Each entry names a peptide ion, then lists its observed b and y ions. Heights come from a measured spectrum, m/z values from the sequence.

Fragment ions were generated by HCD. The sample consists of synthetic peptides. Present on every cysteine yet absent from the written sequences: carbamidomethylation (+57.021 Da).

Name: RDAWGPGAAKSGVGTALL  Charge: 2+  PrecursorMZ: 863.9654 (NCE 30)
	132.102 30 = y1
	245.186 160 = y2
	272.135 340 = b2
	316.223 30 = y3
	343.172 160 = b3
	529.252 890 = b4
	549.278 60 = b11++
	577.789 170 = b12++
	586.273 730 = b5
	627.323 100 = b13++
	630.382 50 = y7
	655.834 110 = b14++
	683.326 140 = b6
	706.357 200 = b15++
	717.414 80 = y8
	740.347 220 = b7
	741.876 500 = b16++
	798.418 580 = b17++
	811.385 780 = b8
	845.509 110 = y9
	882.422 1000 = b9
	916.546 90 = y10
	1010.517 590 = b10
	1097.549 180 = b11
	1141.658 90 = y13
	1154.570 130 = b12
	1198.679 90 = y14
	1253.639 250 = b13
	1310.660 90 = b14
	1411.708 40 = b15
	1455.795 70 = y16

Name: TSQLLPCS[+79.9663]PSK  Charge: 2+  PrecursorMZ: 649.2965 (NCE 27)
	147.113 90 = y1
	189.087 50 = b2
	317.146 200 = b3
	331.198 30 = y3
	378.143 50 = y6++
	430.230 250 = b4
	543.314 110 = b5
	755.279 1000 = y6
	868.363 260 = y7
	981.448 150 = y8

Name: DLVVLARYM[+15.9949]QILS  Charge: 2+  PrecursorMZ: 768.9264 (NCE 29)
	219.134 300 = y2
	229.118 920 = b2
	328.187 1000 = b3
	427.255 470 = b4
	540.339 210 = b5
	603.321 510 = b10++
	659.863 210 = b11++
	767.477 220 = b7
	997.514 330 = y8
	1077.576 310 = b9
	1110.598 250 = y9
	1205.635 740 = b10
	1318.719 580 = b11

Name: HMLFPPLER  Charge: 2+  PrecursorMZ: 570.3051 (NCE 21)
	175.119 50 = y1
	269.107 930 = b2
	379.713 10 = y6++
	382.191 290 = b3
	501.776 50 = y8++
	514.298 30 = y4
	529.259 440 = b4
	611.351 580 = y5
	626.312 10 = b5
	758.420 440 = y6
	871.504 1000 = y7
	965.491 40 = b8
	1002.544 320 = y8

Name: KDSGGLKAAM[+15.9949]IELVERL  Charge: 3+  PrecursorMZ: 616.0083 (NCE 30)
	132.102 176 = y1
	244.129 220 = b2
	288.203 99 = y2
	331.161 33 = b3
	379.214 66 = b8++
	414.732 110 = b9++
	417.246 198 = y3
	436.266 22 = y7++
	445.204 22 = b5
	488.250 143 = b10++
	509.784 44 = y8++
	516.314 439 = y4
	544.792 121 = b11++
	545.302 165 = y9++
	558.288 231 = b6
	609.313 198 = b12++
	629.398 648 = y5
	644.868 143 = y11++
	665.855 77 = b13++
	686.383 253 = b7
	701.410 44 = y12++
	729.921 55 = y13++
	757.420 33 = b8
	758.441 912 = y6
	801.948 648 = y15++
	828.457 253 = b9
	859.461 1000 = y16++
	871.525 472 = y7
	975.493 44 = b10
	1018.560 132 = y8
	1088.577 33 = b11
	1089.597 110 = y9
	1160.634 121 = y10

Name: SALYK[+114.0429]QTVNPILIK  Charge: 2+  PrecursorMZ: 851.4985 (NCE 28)
	147.113 190 = y1
	159.076 80 = b2
	260.197 290 = y2
	272.160 490 = b3
	373.281 310 = y3
	435.224 140 = b4
	486.365 30 = y4
	583.418 440 = y5
	608.820 50 = b10++
	634.390 420 = y10++
	665.362 50 = b11++
	677.362 300 = b5
	697.461 390 = y6
	715.922 630 = y11++
	721.904 50 = b12++
	772.464 380 = y12++
	796.529 250 = y7
	805.420 150 = b6
	807.983 30 = y13++
	897.577 630 = y8
	906.468 80 = b7
	1005.536 150 = b8
	1025.635 1000 = y9
	1119.579 150 = b9
	1267.773 530 = y10
	1329.716 90 = b11
	1430.837 160 = y11
	1442.800 140 = b12
	1555.884 60 = b13

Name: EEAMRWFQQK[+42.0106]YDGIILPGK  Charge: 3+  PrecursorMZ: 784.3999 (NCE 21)
	147.113 100 = y1
	204.134 30 = y2
	259.092 70 = b2
	301.187 1000 = y3
	330.130 20 = b3
	414.271 240 = y4
	488.279 20 = y9++
	527.355 160 = y5
	539.742 40 = b8++
	573.332 70 = y10++
	603.772 70 = b9++
	617.271 30 = b5
	637.361 140 = y11++
	688.824 400 = b10++
	697.461 190 = y7
	701.390 140 = y12++
	770.356 180 = b11++
	774.925 180 = y13++
	803.350 40 = b6
	812.488 390 = y8
	827.870 120 = b12++
	856.380 120 = b13++
	867.964 30 = y14++
	912.922 220 = b14++
	946.015 110 = y15++
	950.419 130 = b7
	969.464 340 = b15++
	975.551 470 = y9
	1011.535 80 = y16++
	1026.006 250 = b16++
	1047.054 240 = y17++
	1078.477 130 = b8
	1145.656 140 = y10
	1206.536 150 = b9
	1273.715 110 = y11